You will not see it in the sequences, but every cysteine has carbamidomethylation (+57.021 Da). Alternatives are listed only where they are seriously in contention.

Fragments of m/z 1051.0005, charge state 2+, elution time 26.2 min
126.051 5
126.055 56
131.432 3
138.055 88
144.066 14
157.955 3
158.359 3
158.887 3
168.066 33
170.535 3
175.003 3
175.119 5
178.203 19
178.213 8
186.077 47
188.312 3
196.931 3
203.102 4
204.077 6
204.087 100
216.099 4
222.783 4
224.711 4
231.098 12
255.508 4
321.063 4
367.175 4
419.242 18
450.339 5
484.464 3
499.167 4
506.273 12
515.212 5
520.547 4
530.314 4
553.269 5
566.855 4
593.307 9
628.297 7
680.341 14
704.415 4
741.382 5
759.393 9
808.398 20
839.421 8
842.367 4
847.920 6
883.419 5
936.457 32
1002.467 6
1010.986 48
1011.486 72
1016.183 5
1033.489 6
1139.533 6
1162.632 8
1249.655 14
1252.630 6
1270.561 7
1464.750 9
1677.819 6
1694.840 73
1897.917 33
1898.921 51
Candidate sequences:
1. TESQSLLQQSSSPFR with O-linked sugar of composition HexNAc2 (+406.159 Da); the site is not settled (confidence 90%)
Measured neutral mass: 2099.986 Da
Identified fragments:
138.055,HexNAc fragment
144.066,HexNAc fragment
168.066,HexNAc-2H2O
175.119,y1
186.077,HexNAc-H2O
203.102,a2
204.087,HexNAc
216.099,int SQ
231.098,b2
419.242,y3
506.273,y4
515.212,b5-H2O
593.307,y5
628.297,b6-H2O
680.341,y6
741.382,b7-H2O
759.393,b7
808.398,y7
847.920,Y0 2+
936.457,y8
1162.632,y10
1249.655,y11
1464.750,y13
1694.840,Y0
1897.917,Y1
1898.921,Y1 13C

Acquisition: The sample material stems from Homo sapiens. Proteins were proteolysed with trypsin. The instrument in this experiment was Orbitrap Fusion Lumos; ions were fragmented by HCD.